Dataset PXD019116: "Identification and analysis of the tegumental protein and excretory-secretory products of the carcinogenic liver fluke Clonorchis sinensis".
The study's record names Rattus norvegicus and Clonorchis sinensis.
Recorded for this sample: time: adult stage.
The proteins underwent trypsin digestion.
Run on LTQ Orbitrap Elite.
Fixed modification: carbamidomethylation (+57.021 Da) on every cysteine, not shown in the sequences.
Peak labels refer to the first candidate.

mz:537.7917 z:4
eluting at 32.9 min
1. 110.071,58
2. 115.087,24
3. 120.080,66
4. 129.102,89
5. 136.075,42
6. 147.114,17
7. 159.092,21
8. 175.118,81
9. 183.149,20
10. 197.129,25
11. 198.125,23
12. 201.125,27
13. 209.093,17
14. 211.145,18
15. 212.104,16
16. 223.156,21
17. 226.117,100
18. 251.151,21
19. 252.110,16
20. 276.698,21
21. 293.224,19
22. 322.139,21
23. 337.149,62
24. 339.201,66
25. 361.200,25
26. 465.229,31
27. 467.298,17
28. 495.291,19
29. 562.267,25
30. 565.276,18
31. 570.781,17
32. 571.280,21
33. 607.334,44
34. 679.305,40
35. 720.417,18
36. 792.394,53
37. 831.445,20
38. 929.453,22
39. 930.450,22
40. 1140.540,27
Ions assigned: 110.071: H immonium, 120.080: F immonium, 175.118: y1, 339.201: int(PQL), 465.229: y7++, 467.298: b4, 562.267: y9-NH3++, 565.276: y4, 570.781: y9++, 571.280: y9++ 13C, 679.305: y5, 792.394: y6, 929.453: y7, 930.450: y7 13C, 1140.540: y9
Peptide: LKPQLLSDLPNHLNQFDR
ID confidence: strong
Elemental formula: C96H154N28O28
Calculated monoisotopic mass: 2147.1487 Da
Bond coverage: 7 of 17
Observed mass: 2147.138 Da
Stretches of unproven order: L1-Q4, L5-L9, P10-N11, Q15-D17